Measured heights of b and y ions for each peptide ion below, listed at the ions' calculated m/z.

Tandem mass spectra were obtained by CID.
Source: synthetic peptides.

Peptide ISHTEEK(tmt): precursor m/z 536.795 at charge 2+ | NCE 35
201.12 0.020 "b2"
338.18 0.110 "b3"
376.28 0.200 "y1"
436.74 1.000 "y5++"
439.23 0.110 "b4"
480.25 0.270 "y6++"
505.32 0.530 "y2"
568.27 0.120 "b5"
634.36 0.280 "y3"
697.32 0.060 "b6"
735.41 0.380 "y4"
872.47 0.020 "y5"

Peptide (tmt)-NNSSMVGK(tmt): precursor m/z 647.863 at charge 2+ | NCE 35
332.21 0.026 "y4++"
344.21 0.333 "b1"
375.72 0.013 "y5++"
376.28 0.410 "y1"
419.24 0.013 "y6++"
433.30 1.000 "y2"
458.26 0.282 "b2"
476.26 0.077 "y7++"
532.37 0.667 "y3"
545.29 0.218 "b3"
632.32 0.872 "b4"
663.41 0.295 "y4"
750.44 0.436 "y5"
763.36 0.782 "b5"
837.47 0.372 "y6"
862.43 0.513 "b6"
919.45 0.218 "b7"
951.51 0.385 "y7"

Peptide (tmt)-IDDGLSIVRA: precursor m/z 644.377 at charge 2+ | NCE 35
343.25 0.067 "b1"
345.22 0.013 "y3"
458.28 0.373 "b2"
545.34 0.053 "y5"
573.31 0.907 "b3"
599.85 0.640 "b9++"
630.33 0.053 "b4"
715.45 1.000 "y7"
743.41 0.093 "b5"
830.45 0.440 "b6"
943.53 0.107 "b7"
945.50 0.160 "y9"
1042.60 0.080 "b8"

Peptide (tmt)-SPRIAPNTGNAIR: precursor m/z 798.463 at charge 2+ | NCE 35
288.20 0.066 "y2"
317.20 0.250 "b1"
359.24 0.066 "y3"
414.26 0.039 "b2"
421.73 0.013 "y8++"
426.27 0.013 "b6++"
457.25 0.026 "y9++"
473.28 0.026 "y4"
483.29 0.092 "b7++"
513.79 0.026 "y10++"
530.30 0.158 "y5"
533.81 0.039 "b8++"
562.32 0.079 "b9++"
570.36 0.250 "b3"
591.84 0.066 "y11++"
619.35 0.881 "b10++"
631.35 0.211 "y6"
640.37 0.934 "y12++"
654.86 0.842 "b11++"
683.44 0.132 "b4"
711.41 1.000 "b12++"
745.40 0.145 "y7"
754.48 0.513 "b5"
842.45 0.395 "y8"
851.53 0.026 "b6"
913.48 0.368 "y9"
965.57 0.158 "b7"
1026.57 0.434 "y10"
1066.62 0.039 "b8"
1123.64 0.092 "b9"
1237.69 0.171 "b10"
1279.72 0.026 "y12"
1308.72 0.184 "b11"
1421.81 0.684 "b12"

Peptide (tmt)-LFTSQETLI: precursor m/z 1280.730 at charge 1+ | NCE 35
490.32 0.080 "b2"
591.37 0.110 "b3"
678.40 0.100 "b4"
806.46 0.210 "b5"
935.50 0.640 "b6"
938.48 0.010 "y8"
1036.55 0.790 "b7"
1149.64 1.000 "b8"

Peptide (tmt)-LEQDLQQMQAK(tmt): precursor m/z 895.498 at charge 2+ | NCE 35
343.25 0.130 "b1"
376.28 0.180 "y1"
447.31 0.190 "y2"
472.30 0.190 "b2"
575.37 0.150 "y3"
600.36 0.200 "b3"
706.41 0.250 "y4"
715.38 1.000 "b4"
828.47 0.210 "b5"
834.47 0.230 "y5"
956.53 0.270 "b6"
962.53 0.180 "y6"
1075.61 0.690 "y7"
1084.58 0.260 "b7"
1190.64 0.170 "y8"
1215.62 0.150 "b8"
1318.70 0.180 "y9"
1343.68 0.190 "b9"
1414.72 0.150 "b10"
1447.74 0.170 "y10"

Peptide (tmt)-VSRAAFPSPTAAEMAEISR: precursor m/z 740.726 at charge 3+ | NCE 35
286.69 0.071 "b3++"
322.21 0.048 "b4++"
329.24 0.071 "b1"
357.73 0.095 "b5++"
375.24 0.238 "y3"
416.27 0.048 "b2"
418.20 0.024 "y7++"
431.26 0.190 "b6++"
453.72 0.048 "y8++"
479.79 0.190 "b7++"
489.24 0.071 "y9++"
504.28 0.095 "y4"
523.30 0.405 "b8++"
539.76 0.048 "y10++"
571.83 0.071 "b9++"
572.37 0.095 "b3"
575.31 0.238 "y5"
588.29 0.238 "y11++"
622.35 0.452 "b10++"
631.81 0.071 "y12++"
643.41 0.143 "b4"
657.87 0.595 "b11++"
680.33 0.095 "y13++"
693.39 0.619 "b12++"
706.36 0.714 "y6"
714.45 0.500 "b5"
753.87 0.024 "y14++"
757.91 1.000 "b13++"
789.39 0.048 "y15++"
823.43 0.428 "b14++"
824.90 0.071 "y16++"
835.40 0.405 "y7"
858.95 0.452 "b15++"
861.51 0.333 "b6"
902.95 0.071 "y17++"
906.43 0.524 "y8"
923.47 1.000 "b16++"
946.47 0.167 "y18++"
958.57 0.048 "b7"
977.47 0.357 "y9"
980.01 0.143 "b17++"
1023.53 0.333 "b18++"
1045.60 0.262 "b8"
1078.52 0.190 "y10"
1175.57 0.405 "y11"
1243.70 0.024 "b10"
1262.60 0.095 "y12"
1359.66 0.167 "y13"
1648.80 0.024 "y16"

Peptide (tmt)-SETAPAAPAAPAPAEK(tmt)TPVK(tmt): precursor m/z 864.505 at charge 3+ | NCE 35
286.70 0.010 "y3++"
317.20 0.070 "b1"
337.23 0.020 "y4++"
376.28 0.330 "y1"
446.24 0.100 "b2"
475.34 0.020 "y2"
515.85 0.100 "y5++"
547.29 0.170 "b3"
572.40 0.290 "y3"
580.38 0.060 "y6++"
615.89 0.060 "y7++"
618.33 0.690 "b4"
664.42 0.740 "y8++"
673.44 0.180 "y4"
699.94 0.140 "y9++"
715.38 0.070 "b5"
748.47 1.000 "y10++"
783.98 0.220 "y11++"
786.42 0.280 "b6"
819.50 0.110 "y12++"
857.46 0.150 "b7"
868.03 0.100 "y13++"
903.55 0.080 "y14++"
939.07 0.020 "y15++"
954.51 0.050 "b8"
960.04 0.110 "b16++"
987.59 0.640 "y16++"
1010.56 0.150 "b17++"
1023.11 0.090 "y17++"
1025.55 0.100 "b9"
1030.70 0.130 "y5"
1073.64 0.080 "y18++"
1096.58 0.310 "b10"
1108.62 0.160 "b19++"
1138.16 0.020 "y19++"
1159.75 0.050 "y6"
1230.78 0.040 "y7"
1264.67 0.130 "b12"
1327.83 0.110 "y8"
1398.87 0.050 "y9"
1432.76 0.010 "b14"
1495.92 0.190 "y10"
1561.81 0.020 "b15"
1735.05 0.030 "y13"

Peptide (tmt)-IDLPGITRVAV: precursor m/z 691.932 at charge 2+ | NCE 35
343.25 0.090 "b1"
444.29 0.010 "y4"
458.28 1.000 "b2"
545.34 0.030 "y5"
548.34 0.270 "b8++"
571.37 0.270 "b3"
597.87 0.060 "b9++"
633.39 0.180 "b10++"
658.42 0.010 "y6"
668.42 0.020 "b4"
715.45 0.040 "y7"
725.44 0.090 "b5"
812.50 0.460 "y8"
838.52 0.160 "b6"
925.58 0.840 "y9"
939.57 0.030 "b7"
1040.61 0.190 "y10"

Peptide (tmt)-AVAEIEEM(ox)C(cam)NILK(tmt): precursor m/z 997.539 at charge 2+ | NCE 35
1023.55 0.333 "y6"
1152.60 0.667 "y7"
1281.64 1.000 "y8"
1394.72 0.667 "y9"
1505.72 0.667 "b11"
1594.80 0.667 "y11"
1618.80 1.000 "b12"

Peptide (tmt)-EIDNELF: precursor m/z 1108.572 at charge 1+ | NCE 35
359.21 0.100 "b1"
472.30 0.100 "b2"
587.32 0.630 "b3"
701.37 0.200 "b4"
830.41 0.960 "b5"
943.49 1.000 "b6"